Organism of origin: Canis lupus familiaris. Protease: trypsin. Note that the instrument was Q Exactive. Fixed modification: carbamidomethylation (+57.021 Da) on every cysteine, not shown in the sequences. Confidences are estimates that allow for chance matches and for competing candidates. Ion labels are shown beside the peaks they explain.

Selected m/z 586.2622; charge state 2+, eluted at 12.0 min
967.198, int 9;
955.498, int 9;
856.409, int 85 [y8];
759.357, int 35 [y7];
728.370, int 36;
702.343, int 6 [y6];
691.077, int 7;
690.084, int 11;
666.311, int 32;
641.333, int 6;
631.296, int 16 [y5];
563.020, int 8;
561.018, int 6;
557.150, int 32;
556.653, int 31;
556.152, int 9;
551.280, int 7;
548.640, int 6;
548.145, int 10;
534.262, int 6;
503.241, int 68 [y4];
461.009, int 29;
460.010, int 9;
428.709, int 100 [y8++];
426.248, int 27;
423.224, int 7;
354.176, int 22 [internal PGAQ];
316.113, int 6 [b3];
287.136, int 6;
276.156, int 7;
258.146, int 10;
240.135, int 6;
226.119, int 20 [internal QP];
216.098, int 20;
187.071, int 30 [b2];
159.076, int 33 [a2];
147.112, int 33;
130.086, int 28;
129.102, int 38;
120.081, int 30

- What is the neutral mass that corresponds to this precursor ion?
  The calculation (m/z − 1.00728) × 2 returns 1170.510 Da.

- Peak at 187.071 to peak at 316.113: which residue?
  Delta = 129.042; match: glutamate (E) (residue mass 129.043).

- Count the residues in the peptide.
  Its length is 11 residues.

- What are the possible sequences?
  DAEPGAQPCAR
Probability correct: 0.99

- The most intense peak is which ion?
  At m/z 428.709 the ion is y8++, which denotes the last 8 residues (PGAQPCAR), charge 2+.

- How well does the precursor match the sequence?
  Error in ppm: +0.9 (calculated m/z 586.2617).

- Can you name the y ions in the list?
  y4, y5, y6, y7 and y8.

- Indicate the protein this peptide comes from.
  Chromosome 9 C17orf58 homolog (C9H17orf58, A0A8P0TL09), residues 306 to 316 (not unique: other genes encoding it, 4).